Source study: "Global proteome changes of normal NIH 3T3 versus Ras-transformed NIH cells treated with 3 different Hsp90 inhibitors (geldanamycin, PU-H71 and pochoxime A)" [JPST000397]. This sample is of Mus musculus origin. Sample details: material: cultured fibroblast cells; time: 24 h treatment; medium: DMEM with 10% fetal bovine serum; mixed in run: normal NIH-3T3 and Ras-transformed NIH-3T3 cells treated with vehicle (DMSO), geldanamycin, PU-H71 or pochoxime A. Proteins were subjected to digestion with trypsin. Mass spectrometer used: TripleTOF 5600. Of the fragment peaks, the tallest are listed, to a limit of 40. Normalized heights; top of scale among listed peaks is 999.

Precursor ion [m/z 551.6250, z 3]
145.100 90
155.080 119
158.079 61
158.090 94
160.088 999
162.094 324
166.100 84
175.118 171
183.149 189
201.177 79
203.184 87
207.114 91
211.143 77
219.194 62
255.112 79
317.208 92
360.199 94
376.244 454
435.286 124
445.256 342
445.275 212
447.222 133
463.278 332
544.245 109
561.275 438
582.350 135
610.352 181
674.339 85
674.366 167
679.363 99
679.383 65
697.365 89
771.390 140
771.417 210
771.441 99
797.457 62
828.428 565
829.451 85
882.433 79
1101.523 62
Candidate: (itraq8)-ASFSQGPINSANR, 0.99
Chemical formula: C63[13C]7H113N22[15N]O23 | Precursor mass error: -3.2 ppm | Bonds covered: 9 of 12 | From protein: Acyl-protein thioesterase 1 (Lypla1, P97823) | Residues: 150-162 | Species: Mus musculus | Precursor neutral mass: 1651.853 Da | Order not fixed by the main ion series: S4-Q5, N9-S10, A11-N12
Marked peaks:
| m/z | ion |
|---|---|
| 155.080 | GP internal |
| 158.090 | y1-NH3 |
| 175.118 | y1 |
| 183.149 | PI-CO internal |
| 211.143 | PI internal |
| 360.199 | y3 |
| 376.244 | b1 |
| 435.286 | a2 |
| 445.275 | b2-H2O |
| 463.278 | b2 |
| 544.245 | y5-NH3 |
| 561.275 | y5 |
| 582.350 | a3 |
| 610.352 | b3 |
| 674.366 | y6 |
| 679.363 | b4-H2O |
| 771.417 | y7 |
| 828.428 | y8 |